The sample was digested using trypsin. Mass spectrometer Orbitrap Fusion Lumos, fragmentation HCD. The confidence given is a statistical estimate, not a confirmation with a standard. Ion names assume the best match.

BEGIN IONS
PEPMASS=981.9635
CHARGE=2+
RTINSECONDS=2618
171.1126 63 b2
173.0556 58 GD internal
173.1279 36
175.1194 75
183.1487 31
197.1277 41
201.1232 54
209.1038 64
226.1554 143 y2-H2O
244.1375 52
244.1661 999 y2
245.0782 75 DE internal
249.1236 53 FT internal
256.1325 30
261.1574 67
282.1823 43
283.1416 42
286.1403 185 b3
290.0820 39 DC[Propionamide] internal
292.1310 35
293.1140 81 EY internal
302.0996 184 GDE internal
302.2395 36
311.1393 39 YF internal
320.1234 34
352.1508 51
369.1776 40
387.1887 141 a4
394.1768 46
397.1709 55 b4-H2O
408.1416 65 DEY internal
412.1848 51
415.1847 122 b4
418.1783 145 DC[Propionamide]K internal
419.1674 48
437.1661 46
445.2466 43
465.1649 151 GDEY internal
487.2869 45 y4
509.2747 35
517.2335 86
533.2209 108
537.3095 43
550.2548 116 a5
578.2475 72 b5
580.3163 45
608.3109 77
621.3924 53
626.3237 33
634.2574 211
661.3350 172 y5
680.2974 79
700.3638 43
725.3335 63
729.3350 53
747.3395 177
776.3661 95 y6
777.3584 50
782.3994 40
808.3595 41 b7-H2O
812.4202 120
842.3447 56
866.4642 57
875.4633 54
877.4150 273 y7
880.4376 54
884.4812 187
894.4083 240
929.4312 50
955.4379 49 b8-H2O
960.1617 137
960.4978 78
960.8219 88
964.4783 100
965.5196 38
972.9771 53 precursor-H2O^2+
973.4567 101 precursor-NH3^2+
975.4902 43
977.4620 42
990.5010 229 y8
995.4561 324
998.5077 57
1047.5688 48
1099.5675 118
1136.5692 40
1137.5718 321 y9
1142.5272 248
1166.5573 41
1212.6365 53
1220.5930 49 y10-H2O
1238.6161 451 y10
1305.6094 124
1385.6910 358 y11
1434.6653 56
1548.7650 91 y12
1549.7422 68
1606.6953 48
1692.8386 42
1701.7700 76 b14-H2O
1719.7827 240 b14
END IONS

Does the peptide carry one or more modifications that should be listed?
Yes, the peptide has propionamide on C12.

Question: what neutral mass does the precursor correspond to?
It is 1961.912 Da, since (m/z − 1.00728) × 2 gives that value.

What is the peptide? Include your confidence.
IGDEYFTFITDC[Propionamide]KDPK
Reliability: high

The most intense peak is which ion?
m/z 244.1661 is identified as y2, representing the last 2 residues (PK), charge 1+.

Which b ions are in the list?
b2, b3, b4, b5 and b14.

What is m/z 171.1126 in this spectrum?
At m/z 171.1126 the ion is b2, which denotes the first 2 residues (IG), charge 1+.

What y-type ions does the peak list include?
y2, y4, y5, y6, y7, y8, y9, y10, y11 and y12.